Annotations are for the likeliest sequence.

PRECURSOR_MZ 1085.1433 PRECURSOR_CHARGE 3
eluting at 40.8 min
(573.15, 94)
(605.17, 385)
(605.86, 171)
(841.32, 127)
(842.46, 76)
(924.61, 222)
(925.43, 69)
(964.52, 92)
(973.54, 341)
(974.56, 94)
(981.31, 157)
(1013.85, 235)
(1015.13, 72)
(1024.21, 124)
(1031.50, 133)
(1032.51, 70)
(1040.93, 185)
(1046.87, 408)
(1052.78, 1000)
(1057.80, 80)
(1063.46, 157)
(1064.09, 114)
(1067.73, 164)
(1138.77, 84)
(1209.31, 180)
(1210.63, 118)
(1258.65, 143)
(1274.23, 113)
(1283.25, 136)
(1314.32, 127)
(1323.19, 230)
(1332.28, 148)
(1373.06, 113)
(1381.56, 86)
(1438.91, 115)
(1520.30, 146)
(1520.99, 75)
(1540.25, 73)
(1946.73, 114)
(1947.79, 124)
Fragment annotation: none made
Match: unassigned
Observed mass: 3252.408 Da

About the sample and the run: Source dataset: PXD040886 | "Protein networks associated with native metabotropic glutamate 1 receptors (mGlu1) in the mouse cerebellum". The sample was prepared from Mus musculus. Cerebellar P2 fractions solubilized in deoxycholate/NP-40/SDS, immunoprecipitated with anti-mGlu1α antibodies on Protein-A Dynabeads, short SDS-PAGE, in-gel trypsin digestion; nano-LC C18, LTQ Orbitrap XL, data-dependent top-10 CID, Sequest search. Proteolysis was carried out with trypsin. Fragmentation technique: CID. Fragment masses are of low resolution, good to about 0.5 m/z.